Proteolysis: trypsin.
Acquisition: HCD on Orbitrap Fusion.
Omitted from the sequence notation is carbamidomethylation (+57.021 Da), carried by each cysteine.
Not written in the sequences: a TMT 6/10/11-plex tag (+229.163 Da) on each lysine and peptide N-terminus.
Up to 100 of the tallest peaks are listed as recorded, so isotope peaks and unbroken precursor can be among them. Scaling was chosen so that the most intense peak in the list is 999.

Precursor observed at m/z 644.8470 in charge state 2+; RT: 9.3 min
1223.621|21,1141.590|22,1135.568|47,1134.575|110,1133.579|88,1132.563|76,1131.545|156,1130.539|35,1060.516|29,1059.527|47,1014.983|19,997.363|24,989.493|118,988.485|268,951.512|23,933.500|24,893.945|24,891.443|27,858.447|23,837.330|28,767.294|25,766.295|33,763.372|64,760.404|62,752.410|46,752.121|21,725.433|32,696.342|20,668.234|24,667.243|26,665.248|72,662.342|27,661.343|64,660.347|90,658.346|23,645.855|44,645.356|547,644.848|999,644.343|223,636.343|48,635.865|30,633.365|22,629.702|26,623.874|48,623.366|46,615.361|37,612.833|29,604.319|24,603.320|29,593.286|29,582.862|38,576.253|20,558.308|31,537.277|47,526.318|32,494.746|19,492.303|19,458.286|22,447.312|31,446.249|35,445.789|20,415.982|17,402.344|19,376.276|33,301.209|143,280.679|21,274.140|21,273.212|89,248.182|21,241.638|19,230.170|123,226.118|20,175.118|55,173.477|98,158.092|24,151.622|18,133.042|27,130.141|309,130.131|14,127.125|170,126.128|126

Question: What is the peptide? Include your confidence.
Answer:
1. APQPEAQYR: 99%

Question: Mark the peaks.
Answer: 126.128 reporter ion | 127.125 reporter ion | 130.131 reporter ion | 130.141 reporter ion | 158.092 y1-NH3 | 175.118 y1 | 230.170 whole tag | 273.212 a1 | 301.209 b1 | 494.746 y8 2+ | 526.318 b3 | 537.277 y4 | 623.366 b4 | 644.848 precursor 2+ | 645.356 precursor 2+ isotope | 645.855 precursor 2+ 2nd isotope | 752.410 b5 | 763.372 y6 | 933.500 b7-H2O | 951.512 b7 | 988.485 y8 | 989.493 y8 isotope

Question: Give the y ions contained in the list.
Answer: y1, y4, y6 and y8.

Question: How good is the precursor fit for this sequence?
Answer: Compared with the calculated m/z (644.8460), the error amounts to +1.6 ppm.

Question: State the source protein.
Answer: Uncharacterized protein (CHLRE_16g695050v5, A0A2K3CS97), residues 2 to 10.

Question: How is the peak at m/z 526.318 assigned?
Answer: m/z: 526.318 | Ion: b3 | Description: the first 3 residues (APQ), charge 1+